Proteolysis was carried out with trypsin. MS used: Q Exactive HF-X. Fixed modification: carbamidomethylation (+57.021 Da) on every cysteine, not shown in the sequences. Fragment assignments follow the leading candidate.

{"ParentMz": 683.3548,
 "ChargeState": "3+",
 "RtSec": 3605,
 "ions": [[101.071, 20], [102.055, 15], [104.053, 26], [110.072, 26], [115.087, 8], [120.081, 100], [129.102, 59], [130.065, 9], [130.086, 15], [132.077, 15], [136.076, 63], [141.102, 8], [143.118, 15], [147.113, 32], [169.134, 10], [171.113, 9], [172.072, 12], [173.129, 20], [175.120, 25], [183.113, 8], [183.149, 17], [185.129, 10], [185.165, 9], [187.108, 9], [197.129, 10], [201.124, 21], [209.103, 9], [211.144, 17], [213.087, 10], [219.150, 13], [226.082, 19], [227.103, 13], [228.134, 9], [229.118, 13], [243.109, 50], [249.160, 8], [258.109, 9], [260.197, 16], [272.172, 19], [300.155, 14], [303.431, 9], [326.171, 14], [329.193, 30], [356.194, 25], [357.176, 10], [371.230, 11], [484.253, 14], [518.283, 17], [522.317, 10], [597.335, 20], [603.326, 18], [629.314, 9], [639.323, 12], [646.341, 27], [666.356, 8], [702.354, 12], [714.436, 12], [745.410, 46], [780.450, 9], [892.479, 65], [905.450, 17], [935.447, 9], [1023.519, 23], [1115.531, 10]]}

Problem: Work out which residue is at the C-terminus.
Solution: Lysine (K).

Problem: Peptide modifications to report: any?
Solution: No, nothing to report.

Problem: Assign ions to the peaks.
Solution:
y1: 147.11
y2: 260.20
y4: 518.28
y5: 646.34
y6: 745.41
y7: 892.48
y8: 1023.52
b2: 243.11
b3: 356.19
b4: 484.25
b5: 597.34
y1-H2O: 129.10
y1-NH3: 130.09
y3-H2O: 371.23
y5-NH3: 629.31
b2-NH3: 226.08
b6-H2O: 666.36
internal GN: 172.07
internal LS-CO: 173.13
internal LS-H2O: 183.11
internal SV: 187.11
internal LS: 201.12
internal VQ: 228.13
internal QE: 258.11
internal VQE: 357.18
immonium Q: 101.07
immonium E: 102.06
immonium M: 104.05
immonium F: 120.08

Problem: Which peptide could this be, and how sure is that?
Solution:
1) NQLQLSVGNAMFVQEELK | very high, 99%

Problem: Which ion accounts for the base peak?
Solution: Peak at m/z 120.081, assigned immonium F: the immonium ion of phenylalanine.

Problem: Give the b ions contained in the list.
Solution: b2, b3, b4 and b5.